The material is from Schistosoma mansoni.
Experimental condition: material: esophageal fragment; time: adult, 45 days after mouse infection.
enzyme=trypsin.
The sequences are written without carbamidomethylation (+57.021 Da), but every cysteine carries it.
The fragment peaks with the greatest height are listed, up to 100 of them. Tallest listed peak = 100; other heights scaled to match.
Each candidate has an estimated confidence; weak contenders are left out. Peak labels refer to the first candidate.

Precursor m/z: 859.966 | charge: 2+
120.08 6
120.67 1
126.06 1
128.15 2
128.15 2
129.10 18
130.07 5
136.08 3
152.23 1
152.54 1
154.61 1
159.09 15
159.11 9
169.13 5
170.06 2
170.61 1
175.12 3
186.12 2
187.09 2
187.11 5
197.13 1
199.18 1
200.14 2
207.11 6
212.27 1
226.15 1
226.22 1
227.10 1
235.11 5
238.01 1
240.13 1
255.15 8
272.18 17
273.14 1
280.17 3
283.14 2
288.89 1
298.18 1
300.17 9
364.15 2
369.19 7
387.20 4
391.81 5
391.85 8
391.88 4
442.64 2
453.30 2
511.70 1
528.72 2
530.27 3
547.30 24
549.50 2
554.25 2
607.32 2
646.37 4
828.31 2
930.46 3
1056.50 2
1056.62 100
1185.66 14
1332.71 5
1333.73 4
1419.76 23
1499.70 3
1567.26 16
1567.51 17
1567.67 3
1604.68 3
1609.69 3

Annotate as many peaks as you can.
y1 +R at 175.12, y4 +PFQ at 547.30, y5 +V at 646.37, y9 at 1056.62, y10 +E at 1185.66, y12 +SF at 1419.76, b2 +WL at 300.17, b3 +S at 387.20, y4-NH3 at 530.27, b3-H2O at 369.19, a2 at 272.18, int. PV-CO at 169.13, int. PV at 197.13, int. SF-CO at 207.11, int. EP at 227.10, int. SF at 235.11, int. PVT-H2O at 280.17, int. PVT at 298.18, int. SFE at 364.15, imm(F) at 120.08, imm(W) at 159.09

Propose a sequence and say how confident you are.
WLSFEPVTLVPFQR, 99%

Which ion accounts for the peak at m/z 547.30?
At m/z 547.30 the ion is y4, which denotes the last 4 residues (PFQR), charge 1+.

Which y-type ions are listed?
y1, y4, y5, y9, y10 and y12.

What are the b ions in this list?
b2 and b3.